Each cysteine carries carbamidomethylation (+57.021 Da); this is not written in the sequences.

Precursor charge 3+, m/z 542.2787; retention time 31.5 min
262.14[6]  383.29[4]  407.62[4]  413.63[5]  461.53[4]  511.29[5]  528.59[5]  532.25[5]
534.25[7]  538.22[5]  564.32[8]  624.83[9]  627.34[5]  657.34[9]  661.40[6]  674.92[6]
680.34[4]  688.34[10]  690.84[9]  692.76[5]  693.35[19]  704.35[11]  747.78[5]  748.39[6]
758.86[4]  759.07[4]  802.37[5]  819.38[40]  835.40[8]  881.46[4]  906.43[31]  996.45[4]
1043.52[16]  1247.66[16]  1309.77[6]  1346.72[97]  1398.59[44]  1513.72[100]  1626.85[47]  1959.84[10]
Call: DYVRPGMIGNIFDK 0.90
Mods: none | Formula: C73H113N19O21S | Calculated monoisotopic mass: 1623.8079 Da | Error: +3.9 ppm | Bond coverage: 6 of 13 | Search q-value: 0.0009 | Neutral mass: 1623.814 Da | Residues whose order the peaks leave open: D1-Y2, R4-G6, G9-F12, D13-K14
Ion assignments:
262.14[6][y2]  383.29[4][none]  407.62[4][none]  413.63[5][none]  461.53[4][none]  511.29[5][none]  528.59[5][none]  532.25[5][none]
534.25[7][none]  538.22[5][none]  564.32[8][none]  624.83[9][none]  627.34[5][none]  657.34[9][none]  661.40[6][none]  674.92[6][none]
680.34[4][none]  688.34[10][b6]  690.84[9][none]  692.76[5][none]  693.35[19][y6]  704.35[11][none]  747.78[5][none]  748.39[6][none]
758.86[4][none]  759.07[4][none]  802.37[5][none]  819.38[40][b7]  835.40[8][none]  881.46[4][none]  906.43[31][none]  996.45[4][none]
1043.52[16][none]  1247.66[16][y11]  1309.77[6][none]  1346.72[97][y12]  1398.59[44][none]  1513.72[100][none]  1626.85[47][none]  1959.84[10][none]

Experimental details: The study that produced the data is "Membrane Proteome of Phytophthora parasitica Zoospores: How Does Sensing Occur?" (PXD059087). The biological material was derived from Phytophthora nicotianae. Flagella and cell bodies separated, membrane proteins enriched (Mem-PER kit), SDS-PAGE gel bands trypsin-digested, C18 desalted; nanoElute C18 Aurora column, timsTOF Pro, positive DDA-PASEF, PEAKS label-free quantification. Recorded for this sample: material: zoospore flagella membrane fraction; time: zoospore stage; medium: V8 liquid medium, then 2% water agar for 7 days, zoospores released in water; extract: membrane-enriched (Mem-PER), SDS-PAGE gel band in-gel tryptic digest. The peptides result from digestion with trypsin. For these measurements the instrument was timsTOF Pro.